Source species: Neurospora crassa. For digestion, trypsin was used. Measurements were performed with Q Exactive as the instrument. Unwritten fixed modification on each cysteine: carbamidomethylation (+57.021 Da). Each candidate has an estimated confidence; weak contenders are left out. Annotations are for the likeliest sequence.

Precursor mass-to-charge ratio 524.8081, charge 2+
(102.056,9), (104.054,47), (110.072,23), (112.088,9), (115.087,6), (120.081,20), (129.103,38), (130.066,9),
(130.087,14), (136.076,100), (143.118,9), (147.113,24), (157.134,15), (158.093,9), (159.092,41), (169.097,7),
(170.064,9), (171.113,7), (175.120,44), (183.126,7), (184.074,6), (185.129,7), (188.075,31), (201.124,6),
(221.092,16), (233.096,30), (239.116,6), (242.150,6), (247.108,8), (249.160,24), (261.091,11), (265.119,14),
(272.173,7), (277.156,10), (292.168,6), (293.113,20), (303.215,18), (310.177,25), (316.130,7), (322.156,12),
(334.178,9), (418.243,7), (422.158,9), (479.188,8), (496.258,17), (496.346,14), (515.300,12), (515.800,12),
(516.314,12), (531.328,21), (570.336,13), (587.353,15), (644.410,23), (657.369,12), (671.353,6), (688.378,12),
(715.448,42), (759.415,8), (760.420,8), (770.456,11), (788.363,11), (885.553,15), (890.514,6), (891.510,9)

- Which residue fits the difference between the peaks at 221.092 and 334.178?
  The spacing comes out at 113.086. That corresponds to leucine or isoleucine (L/I), residue mass 113.084.

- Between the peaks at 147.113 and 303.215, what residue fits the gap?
  The interval measures 156.102 and matches arginine (R), residue mass 156.101.

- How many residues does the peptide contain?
  9 residues.

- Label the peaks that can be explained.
  147.113,y1
303.215,y2
418.243,y3
531.328,y4
644.410,y5
715.448,y6
885.553,y8
221.092,b2
334.178,b3
129.103,y1-H2O
130.087,y1-NH3
242.150,int GIA
112.088,imm(R-NH3)
136.076,imm(Y)

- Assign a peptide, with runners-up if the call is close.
  YGIALLDRK
Estimated probability: 99%